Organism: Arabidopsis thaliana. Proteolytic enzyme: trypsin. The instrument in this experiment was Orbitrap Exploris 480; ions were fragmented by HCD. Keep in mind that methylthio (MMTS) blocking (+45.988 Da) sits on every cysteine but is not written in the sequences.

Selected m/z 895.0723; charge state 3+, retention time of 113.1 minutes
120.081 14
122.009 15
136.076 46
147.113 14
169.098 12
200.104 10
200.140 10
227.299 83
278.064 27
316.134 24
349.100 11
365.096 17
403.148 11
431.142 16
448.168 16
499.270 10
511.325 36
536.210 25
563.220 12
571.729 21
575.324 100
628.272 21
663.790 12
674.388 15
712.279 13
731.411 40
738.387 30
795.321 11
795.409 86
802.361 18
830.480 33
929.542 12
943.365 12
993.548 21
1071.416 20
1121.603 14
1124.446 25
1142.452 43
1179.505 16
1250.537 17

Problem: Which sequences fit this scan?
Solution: QACVYTTEEAIASCQVVGYPAM(+15.99)IK (0.99)

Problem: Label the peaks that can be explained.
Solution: 147.113 -> y1 | 575.324 -> y5 | 738.387 -> y6 | 795.409 -> y7 | 993.548 -> y9 | 1121.603 -> y10 | 200.104 -> b2 | 349.100 -> b3 | 448.168 -> b4 | 712.279 -> b6 | 1071.416 -> b9 | 1142.452 -> b10 | 511.325 -> y5-CH4SO | 674.388 -> y6-CH4SO | 731.411 -> y7-CH4SO | 830.480 -> y8-CH4SO | 929.542 -> y9-CH4SO | 431.142 -> b4-NH3 | 795.321 -> b7-H2O | 1124.446 -> b10-H2O | 169.098 -> int PA | 278.064 -> int CQ | 316.134 -> int PAM(+15.99) | 365.096 -> int SCQ | 136.076 -> imm Y

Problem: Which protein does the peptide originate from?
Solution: Acetyl-CoA carboxylase 1 (ACC1, Q38970), residues 202 to 225 (other genes whose proteins hold it: 3).

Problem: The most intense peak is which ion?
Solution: m/z 575.324 = y5; the last 5 residues (PAMIK), charge 1+.

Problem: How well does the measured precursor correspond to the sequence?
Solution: The calculated value is m/z 895.0697, and the resulting error is +2.9 ppm.